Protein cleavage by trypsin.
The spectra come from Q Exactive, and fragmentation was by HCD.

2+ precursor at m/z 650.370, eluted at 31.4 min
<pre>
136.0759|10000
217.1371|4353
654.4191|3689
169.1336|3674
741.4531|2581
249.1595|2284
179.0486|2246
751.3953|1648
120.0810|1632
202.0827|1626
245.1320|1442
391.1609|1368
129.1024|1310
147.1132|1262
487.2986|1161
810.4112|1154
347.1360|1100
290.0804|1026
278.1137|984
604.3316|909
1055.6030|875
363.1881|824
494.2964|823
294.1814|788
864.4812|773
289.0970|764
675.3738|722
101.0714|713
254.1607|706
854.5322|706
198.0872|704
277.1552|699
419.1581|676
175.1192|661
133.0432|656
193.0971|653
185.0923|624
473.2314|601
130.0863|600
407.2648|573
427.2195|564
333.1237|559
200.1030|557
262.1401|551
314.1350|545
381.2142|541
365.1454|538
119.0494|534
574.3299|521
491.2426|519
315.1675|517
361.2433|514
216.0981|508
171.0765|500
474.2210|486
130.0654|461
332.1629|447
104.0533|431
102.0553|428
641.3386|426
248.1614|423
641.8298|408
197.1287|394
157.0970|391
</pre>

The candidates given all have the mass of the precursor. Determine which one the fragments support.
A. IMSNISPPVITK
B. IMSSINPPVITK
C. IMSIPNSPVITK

Answer: A, IMSNISPPVITK. Matched b and y ions by option: 9 for A, 7 for B and 6 for C.

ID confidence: 0.99
Peak annotations: 104.05 immonium M | 129.10 y1-18 | 130.09 y1-17 | 147.11 y1 | 217.14 a2 | 245.13 b2 | 248.16 y2 | 294.18 int(PPV) | 315.17 int(SNI) | 332.16 b3 | 333.12 int(MSN) | 361.24 y3 | 381.21 int(SPPV) | 407.26 int(PPVI) | 654.42 y6 | 741.45 y7 | 854.53 y8 | 1055.60 y10